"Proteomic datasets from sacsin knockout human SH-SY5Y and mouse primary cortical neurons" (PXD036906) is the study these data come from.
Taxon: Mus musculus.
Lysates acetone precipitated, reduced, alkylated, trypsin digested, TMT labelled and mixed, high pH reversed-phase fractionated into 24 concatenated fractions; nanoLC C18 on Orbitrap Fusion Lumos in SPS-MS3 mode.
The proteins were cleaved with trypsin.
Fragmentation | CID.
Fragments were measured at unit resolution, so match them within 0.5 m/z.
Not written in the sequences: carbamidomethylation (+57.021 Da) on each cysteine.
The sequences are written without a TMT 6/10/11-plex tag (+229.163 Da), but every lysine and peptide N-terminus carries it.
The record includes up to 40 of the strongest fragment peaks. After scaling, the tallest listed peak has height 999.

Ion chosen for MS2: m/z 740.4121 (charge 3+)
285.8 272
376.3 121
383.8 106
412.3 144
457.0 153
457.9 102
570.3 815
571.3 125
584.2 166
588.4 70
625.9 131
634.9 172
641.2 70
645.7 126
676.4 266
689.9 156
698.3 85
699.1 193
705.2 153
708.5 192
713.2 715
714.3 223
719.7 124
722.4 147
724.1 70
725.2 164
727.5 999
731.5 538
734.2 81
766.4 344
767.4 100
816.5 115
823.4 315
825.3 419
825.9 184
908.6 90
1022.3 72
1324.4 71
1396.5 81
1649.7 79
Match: DAPQTPWAATQGPVPPK
Probability: 90%
Runners-up: n/a
Molecular formula: C96[13C]8H161N23[15N]2O28; Mass error: -0.3 ppm; Share of listed intensity explained: 60%; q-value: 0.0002; Protein match: Signal peptide peptidase-like 2B (Sppl2b, Q3TD49); Species: Mus musculus; Residues whose order the peaks leave open: D1-Q4, T5-A9, P13-V14
Fragment matches: y3++ 285.8, y1 376.3, y5++ 383.8, y6++ 412.3, y3 570.3, y3 iso1 571.3, b9++ 584.2, b10-H2O++ 625.9, b10++ 634.9, b4 641.2, b11-H2O++ 689.9, b11++ 699.1, b5-H2O 724.1, b5-NH3 725.2, b12++ 727.5, y5 766.4, y5 iso1 767.4, b14-H2O++ 816.5, y6 823.4, b14++ 825.3, b11 1396.5, b14 1649.7